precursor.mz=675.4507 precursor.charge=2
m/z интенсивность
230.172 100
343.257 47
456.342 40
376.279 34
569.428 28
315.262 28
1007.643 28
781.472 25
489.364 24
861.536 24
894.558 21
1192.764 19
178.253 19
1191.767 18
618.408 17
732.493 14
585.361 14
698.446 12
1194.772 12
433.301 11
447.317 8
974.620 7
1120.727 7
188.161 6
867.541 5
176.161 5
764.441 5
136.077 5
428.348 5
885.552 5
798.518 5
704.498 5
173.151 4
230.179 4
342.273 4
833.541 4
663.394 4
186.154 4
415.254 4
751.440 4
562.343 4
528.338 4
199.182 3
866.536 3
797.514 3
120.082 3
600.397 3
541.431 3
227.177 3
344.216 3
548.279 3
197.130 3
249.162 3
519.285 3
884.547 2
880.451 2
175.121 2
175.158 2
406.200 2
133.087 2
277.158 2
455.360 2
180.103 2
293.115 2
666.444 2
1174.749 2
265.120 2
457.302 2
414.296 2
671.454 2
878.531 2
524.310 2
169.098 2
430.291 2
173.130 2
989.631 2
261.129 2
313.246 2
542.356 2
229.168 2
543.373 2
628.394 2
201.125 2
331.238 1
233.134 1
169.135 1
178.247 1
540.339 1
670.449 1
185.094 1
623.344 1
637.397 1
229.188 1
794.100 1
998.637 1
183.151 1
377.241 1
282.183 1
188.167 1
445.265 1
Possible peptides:
1. [TMT6plex]-ILLYEIK[TMT6plex], 99%
Calculated monoisotopic mass: 1348.8736 Da
Mass error: +9.8 ppm
Intensity explained: 65%
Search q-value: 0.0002
From protein: AAA ATPase (Dhaf_2031, B8FRF3)
Taxon: Desulfitobacterium hafniense
Residues the ladder does not order: none
Explained peaks: 376.279: y1, 489.364: y2, 618.408: y3, 781.472: y4, 894.558: y5, 1007.643: y6, 343.257: b1, 456.342: b2, 569.428: b3, 732.493: b4, 861.536: b5, 974.620: b6, 600.397: y3-H2O, 764.441: y4-NH3, 989.631: y6-H2O, 315.262: a1, 428.348: a2, 541.431: a3, 704.498: a4, 833.541: a5, 666.444: p-H2O++, 199.182: int. LL-CO, 227.177: int. LL, 249.162: int. LY-CO, 265.120: int. YE-CO, 277.158: int. LY, 293.115: int. YE, 406.200: int. LYE, 519.285: int. LLYE, 136.077: imm Y, 230.172: tag ion

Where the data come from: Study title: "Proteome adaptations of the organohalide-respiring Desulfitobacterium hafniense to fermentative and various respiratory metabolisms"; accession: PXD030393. Organism of origin: Desulfitobacterium hafniense DCB-2. Desulfitobacterium hafniense strain DCB-2 was grown in six conditions (pyruvate fermentation and five respiratory combinations of electron donors: pyruvate, lactate, H2; and acceptors: fumarate, the organohalide 3-chloro-4-hydroxyphenylacetate) to identify proteins linked to each energy metabolism. Triplicate cultures (18 samples) were split over two TMT10plex sets with a pooled bridge channel, each set fractionated into 12 OFF-Gel fractions. Sample conditions: strain: DCB-2; material: cells; extract: OFF-Gel peptide fraction; fraction: 07. Digestion: trypsin. Acquired on Orbitrap Fusion Lumos with HCD.